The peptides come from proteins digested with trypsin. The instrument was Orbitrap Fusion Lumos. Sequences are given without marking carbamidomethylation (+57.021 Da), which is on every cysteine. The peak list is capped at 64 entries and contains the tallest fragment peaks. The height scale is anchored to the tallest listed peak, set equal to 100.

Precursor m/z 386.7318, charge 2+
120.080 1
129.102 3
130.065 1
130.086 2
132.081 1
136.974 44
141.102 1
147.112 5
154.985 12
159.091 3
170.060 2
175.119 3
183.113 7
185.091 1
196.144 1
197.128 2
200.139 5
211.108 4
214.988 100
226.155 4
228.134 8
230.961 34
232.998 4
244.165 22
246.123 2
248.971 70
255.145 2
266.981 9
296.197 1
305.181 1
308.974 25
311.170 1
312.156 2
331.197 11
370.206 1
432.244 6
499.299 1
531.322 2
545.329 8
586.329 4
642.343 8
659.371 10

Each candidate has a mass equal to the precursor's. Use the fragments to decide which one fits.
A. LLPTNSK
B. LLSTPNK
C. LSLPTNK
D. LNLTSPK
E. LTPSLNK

Best fit: D
Count the b and y ions that match: 2 for A, 2 for B, 2 for C, 7 for D and 2 for E.

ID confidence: very high
Identified fragments: 147.112 -> y1; 244.165 -> y2; 331.197 -> y3; 432.244 -> y4; 545.329 -> y5; 659.371 -> y6; 228.134 -> b2; 129.102 -> y1-H2O; 130.086 -> y1-NH3; 226.155 -> y2-H2O; 642.343 -> y6-NH3; 211.108 -> b2-NH3; 200.139 -> a2